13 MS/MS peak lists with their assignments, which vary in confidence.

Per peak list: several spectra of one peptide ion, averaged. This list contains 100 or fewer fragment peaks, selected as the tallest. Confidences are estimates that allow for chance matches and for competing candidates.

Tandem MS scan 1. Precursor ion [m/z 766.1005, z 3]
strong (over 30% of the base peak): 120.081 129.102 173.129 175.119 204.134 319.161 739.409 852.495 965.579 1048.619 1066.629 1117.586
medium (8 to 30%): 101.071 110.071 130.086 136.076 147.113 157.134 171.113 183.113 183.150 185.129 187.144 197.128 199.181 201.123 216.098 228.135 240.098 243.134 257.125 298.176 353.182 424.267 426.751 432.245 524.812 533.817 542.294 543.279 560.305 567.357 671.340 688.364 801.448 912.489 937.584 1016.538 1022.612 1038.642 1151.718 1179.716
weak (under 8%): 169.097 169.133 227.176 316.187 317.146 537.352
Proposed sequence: RPAVLSDLLTITSQLQQLN[Deamidated]GK - firm, 99%
Elemental formula: C100H174N28O33
Peak assignments: 101.071: Imm-Q | 129.102: y1-H2O+ | 130.086: y1-NH3+ | 147.113: y1+ | 169.097: int. PA | 171.113: int. AV | 173.129: int. LS-CO | 183.113: int. LS-H2O | 199.181: int. LL-CO | 201.123: int. LS | 204.134: y2+ | 216.098: int. SQ | 227.176: int. LL | 257.125: int. QQ | 298.176: int. TIT-H2O | 316.187: int. TIT | 317.146: int. TSQ | 319.161: y3+ | 424.267: b4+ | 426.751: b8++ | 432.245: y4+ | 524.812: b10-H2O++ | 533.817: b10++ | 537.352: b5+ | 543.279: y5-NH3+ | 560.305: y5+ | 671.340: y6-NH3+ | 688.364: y6+ | 739.409: b7+ | 801.448: y7+ | 852.495: b8+ | 937.584: a9+ | 965.579: b9+ | 1016.538: y9+ | 1038.642: a10+ | 1048.619: b10-H2O+ | 1066.629: b10+ | 1117.586: y10+ | 1151.718: a11+ | 1179.716: b11+

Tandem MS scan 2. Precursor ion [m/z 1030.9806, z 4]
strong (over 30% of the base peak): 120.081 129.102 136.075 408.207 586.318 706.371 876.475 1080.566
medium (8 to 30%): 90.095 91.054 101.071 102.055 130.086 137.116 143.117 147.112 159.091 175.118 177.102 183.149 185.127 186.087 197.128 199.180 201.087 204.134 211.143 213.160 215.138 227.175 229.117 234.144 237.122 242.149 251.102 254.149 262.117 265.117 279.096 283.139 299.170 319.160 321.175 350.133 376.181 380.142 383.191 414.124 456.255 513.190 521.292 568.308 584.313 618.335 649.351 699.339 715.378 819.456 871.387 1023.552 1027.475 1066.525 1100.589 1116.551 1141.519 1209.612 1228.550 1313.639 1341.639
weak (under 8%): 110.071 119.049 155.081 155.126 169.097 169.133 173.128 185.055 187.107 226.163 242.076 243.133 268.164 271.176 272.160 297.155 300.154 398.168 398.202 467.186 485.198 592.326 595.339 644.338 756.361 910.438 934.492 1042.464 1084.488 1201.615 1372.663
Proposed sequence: SN[Deamidated]GDGVGGSISYEYEGFGIVGAYGAADRTNLQEAQPLGN[Deamidated]GK - tentative, 55%
Peak assignments: 101.071: Imm-Q | 102.055: Imm-E | 120.081: Imm-F | 129.102: y1-H2O+ | 130.086: y1-NH3+ | 136.075: Imm-Y | 147.112: y1+ | 185.055: b2-H2O+ | 187.107: y2-NH3+ | 204.134: y2+ | 242.076: b3-H2O+ | 262.117: int. GFG | 268.164: int. PLG | 297.155: int. AQP | 319.160: y3+ | 350.133: int. YEG | 376.181: y4+ | 380.142: int. SYE | 383.191: int. PLGN[Deamidated] | 414.124: b5-H2O+ | 513.190: b6-H2O+ | 586.318: y6+ | 1066.525: y21++

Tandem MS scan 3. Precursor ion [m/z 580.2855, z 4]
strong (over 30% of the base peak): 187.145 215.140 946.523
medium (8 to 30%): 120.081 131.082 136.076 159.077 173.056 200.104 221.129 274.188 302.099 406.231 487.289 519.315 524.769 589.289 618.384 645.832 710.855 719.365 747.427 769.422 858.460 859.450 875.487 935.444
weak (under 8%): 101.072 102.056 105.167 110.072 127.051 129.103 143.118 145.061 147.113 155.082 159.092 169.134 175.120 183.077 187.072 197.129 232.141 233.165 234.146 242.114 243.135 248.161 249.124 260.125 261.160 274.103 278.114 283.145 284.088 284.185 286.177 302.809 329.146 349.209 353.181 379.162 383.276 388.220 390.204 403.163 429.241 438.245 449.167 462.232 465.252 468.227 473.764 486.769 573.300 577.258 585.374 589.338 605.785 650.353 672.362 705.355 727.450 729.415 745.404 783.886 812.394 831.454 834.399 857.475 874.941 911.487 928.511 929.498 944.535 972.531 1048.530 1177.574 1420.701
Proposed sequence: SATFYNTLPLHDGNHYPGVSK - good, 90%
Elemental formula: C105H152N28O32
Peak assignments: 110.072: Imm-H | 120.081: Imm-F | 129.103: y1-H2O+ | 131.082: a2+ | 136.076: Imm-Y | 147.113: y1+ | 159.077: b2+ | 234.146: y2+ | 242.114: b3-H2O+ | 260.125: b3+ | 487.289: y5+ | 605.785: y11++ | 650.353: y6+ | 710.855: y13++ | 874.941: y16++ | 1420.701: y13+

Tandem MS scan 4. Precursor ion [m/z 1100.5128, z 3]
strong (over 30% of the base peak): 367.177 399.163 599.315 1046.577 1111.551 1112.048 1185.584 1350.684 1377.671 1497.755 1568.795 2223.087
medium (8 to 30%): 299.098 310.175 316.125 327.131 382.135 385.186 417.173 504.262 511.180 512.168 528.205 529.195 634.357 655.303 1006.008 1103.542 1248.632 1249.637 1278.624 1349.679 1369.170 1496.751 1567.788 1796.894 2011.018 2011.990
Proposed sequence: SNNTEPTWFPDSQN[Deamidated]LAFTSDQAGRPQVYK - firm, 99%
Elemental formula: C145H211N39O50
Peak assignments: 299.098: b3-NH3+ | 310.175: y2+ | 316.125: b3+ | 367.177: int. PTW-H2O | 385.186: int. PTW | 399.163: b4-H2O+ | 417.173: b4+ | 528.205: b5-H2O+ | 529.195: b5-NH3+ | 634.357: y5+ | 1006.008: y18++ | 1046.577: y9+ | 1103.542: y20-NH3++ | 1112.048: y20++ | 1185.584: y21++ | 1248.632: y11+ | 1249.637: y11+ isotope | 1278.624: y22++ | 1349.679: y12+ | 1350.684: y12+ isotope | 1369.170: y24-NH3++ | 1377.671: y24++ | 1496.751: y13+ | 1497.755: y13+ isotope | 1567.788: y14+ | 1568.795: y14+ isotope | 2011.018: y18+ | 2011.990: y18+ isotope | 2223.087: y20+

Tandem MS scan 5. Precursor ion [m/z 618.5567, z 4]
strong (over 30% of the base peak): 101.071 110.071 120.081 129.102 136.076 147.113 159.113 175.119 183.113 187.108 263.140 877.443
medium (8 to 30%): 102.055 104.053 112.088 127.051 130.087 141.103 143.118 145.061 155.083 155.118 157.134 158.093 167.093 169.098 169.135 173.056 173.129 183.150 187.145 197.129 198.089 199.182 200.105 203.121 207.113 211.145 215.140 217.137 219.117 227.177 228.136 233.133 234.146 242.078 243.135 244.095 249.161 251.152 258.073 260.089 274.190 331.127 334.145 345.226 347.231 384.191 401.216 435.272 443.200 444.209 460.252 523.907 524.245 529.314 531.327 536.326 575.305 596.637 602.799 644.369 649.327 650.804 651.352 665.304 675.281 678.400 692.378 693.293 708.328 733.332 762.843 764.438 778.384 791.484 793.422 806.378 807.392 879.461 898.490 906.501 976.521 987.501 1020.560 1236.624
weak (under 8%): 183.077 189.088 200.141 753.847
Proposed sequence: RGNDYSILN[Deamidated]TVSEN[Deamidated]LTYKPER - firm, 98%
Elemental formula: C106H167N29O39
Peak assignments: 102.055: Imm-E | 112.088: Imm-R-NH3 | 136.076: Imm-Y | 158.093: y1-NH3+ | 175.119: y1+ | 384.191: y9+++ | 401.216: y3+ | 443.200: b4+ | 444.209: b4+ isotope | 529.314: y4+ | 665.304: a6+ | 675.281: b6-H2O+ | 692.378: y5+ | 693.293: b6+ | 778.384: a7+ | 793.422: y6+ | 806.378: b7+ | 807.392: b7+ isotope | 906.501: y7+

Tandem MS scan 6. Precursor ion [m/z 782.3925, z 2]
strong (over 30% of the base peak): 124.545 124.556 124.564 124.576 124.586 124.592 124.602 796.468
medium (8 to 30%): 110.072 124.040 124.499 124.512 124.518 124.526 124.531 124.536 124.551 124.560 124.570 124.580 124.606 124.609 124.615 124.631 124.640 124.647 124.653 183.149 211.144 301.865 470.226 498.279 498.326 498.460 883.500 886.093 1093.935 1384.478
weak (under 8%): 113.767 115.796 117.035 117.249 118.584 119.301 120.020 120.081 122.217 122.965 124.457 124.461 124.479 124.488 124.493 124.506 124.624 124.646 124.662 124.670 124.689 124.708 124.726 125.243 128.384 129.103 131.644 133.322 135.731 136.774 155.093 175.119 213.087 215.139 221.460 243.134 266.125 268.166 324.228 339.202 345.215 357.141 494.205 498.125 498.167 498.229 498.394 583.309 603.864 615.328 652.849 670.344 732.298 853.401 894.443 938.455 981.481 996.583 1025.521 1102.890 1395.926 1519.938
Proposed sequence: SGDPLLS[Phospho]PSAVATLR - tentative, 45%; or SGDPLLSPS[Phospho]AVATLR - speculative, 25%; or SGDPLLSPSAVAT[Phospho]LR - speculative, 20%
Peak assignments for the leading candidate: 175.119: y1+ | 357.141: b4+ | 470.226: b5+ | 583.309: b6+ | 603.864: y12-H3PO4++ | 652.849: y12++ | 732.298: b7-H2O+ | 796.468: y8-H2O+ | 883.500: y9-H3PO4+ | 981.481: y9+ | 996.583: y10-H3PO4+

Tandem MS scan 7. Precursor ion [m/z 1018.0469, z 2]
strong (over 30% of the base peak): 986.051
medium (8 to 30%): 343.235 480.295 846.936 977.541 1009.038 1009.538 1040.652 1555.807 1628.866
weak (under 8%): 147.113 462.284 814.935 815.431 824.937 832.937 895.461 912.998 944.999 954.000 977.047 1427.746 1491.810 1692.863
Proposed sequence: RNM[Oxidation]INVALNNGTLQHPVK - good, 90%
Elemental formula: C86H147N29O26S
Peak assignments: 147.113: y1+ | 343.235: y3+ | 462.284: y4-H2O+ | 480.295: y4+ | 846.936: b15++ | 895.461: b16++ | 944.999: b17++ | 986.051: prec-CH4SO++ | 1009.038: prec-H2O++ | 1009.538: prec-NH3++ | 1427.746: b13+ | 1491.810: b14-CH4SO+ | 1555.807: b14+ | 1628.866: b15-CH4SO+ | 1692.863: b15+

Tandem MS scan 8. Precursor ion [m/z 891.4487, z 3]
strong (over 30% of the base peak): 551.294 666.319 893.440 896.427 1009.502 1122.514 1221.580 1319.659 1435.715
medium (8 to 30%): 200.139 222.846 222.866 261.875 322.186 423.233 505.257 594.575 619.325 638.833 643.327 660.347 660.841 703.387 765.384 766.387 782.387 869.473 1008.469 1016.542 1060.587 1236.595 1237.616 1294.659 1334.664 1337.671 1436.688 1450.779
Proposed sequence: RIGEYYNLN[Deamidated]LTIVNDQVDQTFR - firm, 98%
Elemental formula: C118H182N32O39
Peak assignments: 322.186: y2+ | 423.233: y3+ | 505.257: b8++ | 551.294: y4+ | 619.325: b5+ | 666.319: y5+ | 765.384: y6+ | 766.387: y13-NH3++ | 782.387: b6+ | 893.440: y7+ | 896.427: b7+ | 1008.469: y8+ | 1009.502: b8+ | 1122.514: y9+ | 1221.580: y10+ | 1237.616: b10+ | 1334.664: y11+ | 1435.715: y12+

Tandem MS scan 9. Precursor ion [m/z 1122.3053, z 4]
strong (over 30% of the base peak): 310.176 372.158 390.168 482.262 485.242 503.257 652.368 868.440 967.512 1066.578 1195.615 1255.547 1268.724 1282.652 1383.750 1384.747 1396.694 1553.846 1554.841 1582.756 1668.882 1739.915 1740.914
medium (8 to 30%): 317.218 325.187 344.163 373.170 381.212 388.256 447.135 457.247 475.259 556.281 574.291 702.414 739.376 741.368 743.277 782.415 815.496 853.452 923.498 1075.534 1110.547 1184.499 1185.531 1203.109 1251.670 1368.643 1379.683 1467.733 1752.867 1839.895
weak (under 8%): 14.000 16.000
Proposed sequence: SEDDPQAQELAALIADKGPQAALAEISGLDAN[Deamidated]SEVVSEAVTAYK - fair, 70%; or SEDDPQAQELAALIADKGPQ[Deamidated]AALAEISGLDANSEVVSEAVTAYK - speculative, 15%
Peak assignments for the leading candidate: 310.176: y2+ | 373.170: int. SGLD | 381.212: y3+ | 447.135: b4+ | 475.259: y9-H2O++ | 482.262: y4+ | 652.368: y6+ | 743.277: b7+ | 868.440: y8+ | 967.512: y9+ | 1066.578: y10+ | 1110.547: b22++ | 1184.499: b11+ | 1195.615: y11+ | 1255.547: b12+ | 1282.652: y12+ | 1368.643: b13+ | 1379.683: y13-H2O+ | 1467.733: y29++

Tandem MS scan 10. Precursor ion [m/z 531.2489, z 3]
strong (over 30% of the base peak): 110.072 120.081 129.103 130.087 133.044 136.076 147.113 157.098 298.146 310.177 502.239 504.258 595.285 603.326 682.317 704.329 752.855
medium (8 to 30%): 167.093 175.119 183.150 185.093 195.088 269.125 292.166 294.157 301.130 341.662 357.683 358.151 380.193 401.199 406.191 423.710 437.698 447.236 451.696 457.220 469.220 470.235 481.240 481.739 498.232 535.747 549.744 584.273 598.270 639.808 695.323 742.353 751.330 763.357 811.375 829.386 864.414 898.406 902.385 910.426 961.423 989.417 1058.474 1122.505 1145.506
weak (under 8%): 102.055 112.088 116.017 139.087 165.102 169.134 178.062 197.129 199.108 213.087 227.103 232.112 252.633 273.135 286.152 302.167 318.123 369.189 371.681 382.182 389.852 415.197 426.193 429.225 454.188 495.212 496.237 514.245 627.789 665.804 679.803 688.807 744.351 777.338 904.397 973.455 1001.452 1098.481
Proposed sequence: SPERPDFC[Carbamidomethyl]VGHYK - firm, 99%
Elemental formula: C70H102N20O21S
Peak assignments: 102.055: Imm-E | 110.072: Imm-H | 112.088: Imm-R-NH3 | 120.081: Imm-F | 129.103: y1-H2O+ | 130.087: y1-NH3+ | 133.044: Imm-C(cam) | 136.076: Imm-Y | 147.113: y1+ | 157.098: a2+ | 167.093: int. GH-CO | 185.093: b2+ | 195.088: int. GH | 199.108: int. PE-CO | 213.087: int. PD | 227.103: int. PE | 252.633: y4++ | 273.135: int. HY-CO | 286.152: int. ER | 292.166: y2-H2O+ | 294.157: int. VGH | 301.130: int. HY | 302.167: y5++ | 310.177: y2+ | 341.662: b6++ | 358.151: int. GHY | 369.189: int. RPD | 382.182: y6++ | 406.191: b7-H2O++ | 415.197: b7++ | 429.225: y3-H2O+ | 447.236: y3+ | 454.188: int. C[Carbamidomethyl]VGH | 457.220: int. VGHY | 470.235: b4+ | 495.212: b8++ | 498.232: int. ERPD | 502.239: y12+++ | 504.258: y4+ | 535.747: b9-H2O++ | 595.285: int. PERPD | 603.326: y5+ | 639.808: y10++ | 682.317: b6+ | 695.323: y11-H2O++ | 704.329: y11++ | 742.353: int. PERPDF | 752.855: y12++ | 763.357: y6+ | 811.375: b7-H2O+ | 829.386: b7+ | 910.426: y7+ | 961.423: a8+ | 989.417: b8+ | 1122.505: y9+ | 1145.506: b10+

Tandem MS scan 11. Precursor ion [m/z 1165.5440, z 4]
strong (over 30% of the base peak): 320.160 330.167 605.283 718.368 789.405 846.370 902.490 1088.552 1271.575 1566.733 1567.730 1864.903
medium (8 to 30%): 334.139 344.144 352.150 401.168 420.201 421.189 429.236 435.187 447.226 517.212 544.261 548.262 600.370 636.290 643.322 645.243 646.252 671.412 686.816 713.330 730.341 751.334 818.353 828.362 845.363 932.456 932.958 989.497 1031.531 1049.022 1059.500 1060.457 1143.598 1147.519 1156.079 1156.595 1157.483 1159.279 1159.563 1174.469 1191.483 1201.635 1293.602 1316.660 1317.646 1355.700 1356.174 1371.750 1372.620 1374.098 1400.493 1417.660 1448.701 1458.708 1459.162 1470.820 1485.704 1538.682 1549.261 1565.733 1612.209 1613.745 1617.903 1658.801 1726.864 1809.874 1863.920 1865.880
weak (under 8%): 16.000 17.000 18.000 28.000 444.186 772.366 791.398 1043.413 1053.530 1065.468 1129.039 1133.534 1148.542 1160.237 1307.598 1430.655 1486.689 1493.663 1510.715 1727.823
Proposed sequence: SNQNTC[Carbamidomethyl]INQM[Oxidation]PC[Carbamidomethyl]VSLGEPVERGDVLADGPSTDLGELALGQNMR - good, 90%
Elemental formula: C189H312N58O71S4
Peak assignments: 330.167: int. TDL | 401.168: int. PSTD | 420.201: y3+ | 444.186: b4+ | 548.262: y4+ | 605.283: y5+ | 718.368: y6+ | 772.366: y7-NH3+ | 789.405: y7+ | 818.353: b7+ | 902.490: y8+ | 1031.531: y9+ | 1043.413: b9-NH3+ | 1060.457: b9+ | 1088.552: y10+ | 1201.635: y11+ | 1316.660: y12+ | 1317.646: y12+ isotope | 1355.700: y26++ | 1448.701: y28++ | 1486.689: y41+++ | 1658.801: y16+ | 1726.864: y33++

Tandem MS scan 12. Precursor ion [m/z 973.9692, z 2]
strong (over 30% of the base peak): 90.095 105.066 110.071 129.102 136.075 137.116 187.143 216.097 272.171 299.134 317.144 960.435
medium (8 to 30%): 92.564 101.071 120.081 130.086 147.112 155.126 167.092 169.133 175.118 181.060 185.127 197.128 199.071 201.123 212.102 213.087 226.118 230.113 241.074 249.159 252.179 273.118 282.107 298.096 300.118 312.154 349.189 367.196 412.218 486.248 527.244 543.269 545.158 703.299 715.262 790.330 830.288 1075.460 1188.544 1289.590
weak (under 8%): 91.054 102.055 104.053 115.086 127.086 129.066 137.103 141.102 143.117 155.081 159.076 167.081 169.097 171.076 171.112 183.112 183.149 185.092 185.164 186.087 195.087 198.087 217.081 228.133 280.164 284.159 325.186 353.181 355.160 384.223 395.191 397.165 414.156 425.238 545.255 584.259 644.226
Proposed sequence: SQTIDLTLDGLSC[Carbamidomethyl]GHCVK - firm, 99%
Elemental formula: C80H135N23O29S2
Peak assignments: 101.071: Imm-Q | 110.071: Imm-H | 129.102: y1-H2O+ | 130.086: y1-NH3+ | 143.117: int. GL-CO | 147.112: y1+ | 167.092: int. GH-CO | 171.112: int. GL | 183.112: int. LS-H2O | 195.087: int. GH | 198.087: b2-H2O+ | 199.071: b2-NH3+ | 201.123: int. LS | 212.102: int. QT-H2O | 216.097: b2+ | 230.113: int. QT | 241.074: int. HC | 298.096: int. GHC | 299.134: b3-H2O+ | 300.118: b3-NH3+ | 317.144: b3+ | 349.189: y3+ | 397.165: int. GHCV | 412.218: b4-H2O+ | 486.248: y4+ | 527.244: b5-H2O+ | 543.269: y5+ | 545.255: b5+ | 703.299: y6+ | 790.330: y7+ | 960.435: y9+ | 1075.460: y10+ | 1188.544: y11+ | 1289.590: y12+

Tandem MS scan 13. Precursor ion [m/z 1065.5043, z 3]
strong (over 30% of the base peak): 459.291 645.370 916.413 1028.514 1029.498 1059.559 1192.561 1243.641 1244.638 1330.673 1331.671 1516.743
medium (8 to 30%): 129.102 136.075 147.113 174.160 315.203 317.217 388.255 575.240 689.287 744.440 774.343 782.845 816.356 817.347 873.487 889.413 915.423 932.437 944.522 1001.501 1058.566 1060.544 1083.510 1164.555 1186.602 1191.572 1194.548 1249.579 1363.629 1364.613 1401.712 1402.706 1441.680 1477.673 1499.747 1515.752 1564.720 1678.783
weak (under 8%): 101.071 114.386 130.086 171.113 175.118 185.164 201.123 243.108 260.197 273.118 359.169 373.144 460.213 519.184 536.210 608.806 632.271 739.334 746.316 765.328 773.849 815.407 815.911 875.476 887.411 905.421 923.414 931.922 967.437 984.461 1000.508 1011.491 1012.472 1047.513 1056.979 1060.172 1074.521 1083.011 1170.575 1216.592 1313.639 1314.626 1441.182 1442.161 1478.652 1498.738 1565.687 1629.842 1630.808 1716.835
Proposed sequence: SDRTNDQVIYGNN[Deamidated]SLNASGQN[Deamidated]AEVWAAGLK - tentative, 40%; or SDRTNDQVIYGNNSLN[Deamidated]ASGQN[Deamidated]AEVWAAGLK - speculative, 25%; or SDRTNDQVIYGN[Deamidated]NSLNASGQN[Deamidated]AEVWAAGLK - speculative, 20%; or SDRTNDQVIYGNN[Deamidated]SLN[Deamidated]ASGQNAEVWAAGLK - speculative, 5%
Peak assignments for the leading candidate: 101.071: Imm-Q | 129.102: y1-H2O+ | 130.086: y1-NH3+ | 136.075: Imm-Y | 147.113: y1+ | 171.113: int. GL | 201.123: int. SL | 260.197: y2+ | 273.118: int. NAS | 317.217: y3+ | 359.169: b3+ | 388.255: y4+ | 459.291: y5+ | 460.213: b4+ | 645.370: y6+ | 689.287: b6+ | 744.440: y7+ | 774.343: b14-H2O++ | 815.407: y16++ | 815.911: y16++ isotope | 817.347: b7+ | 873.487: y8+ | 916.413: b8+ | 923.414: b17-H2O++ | 932.437: b17++ | 944.522: y9+ | 967.437: b18-NH3++ | 1001.501: a9+ | 1011.491: b9-H2O+ | 1012.472: b9-NH3+ | 1029.498: b9+ | 1059.559: y10+ | 1074.521: y21-H2O++ | 1083.510: y21++ | 1164.555: a10+ | 1170.575: y11-NH3+ | 1192.561: b10+ | 1244.638: y12+ | 1249.579: b11+ | 1313.639: y13-H2O+ | 1314.626: y13-NH3+ | 1331.671: y13+ | 1363.629: b12+ | 1364.613: b12+ isotope | 1402.706: y14+ | 1478.652: b13+ | 1498.738: y15-H2O+ | 1499.747: y15-NH3+ | 1516.743: y15+ | 1565.687: b14+ | 1629.842: y16+ | 1678.783: b15+ | 1716.835: y17+

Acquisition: The sample was obtained from Escherichia coli. Which fragmentation method? HCD.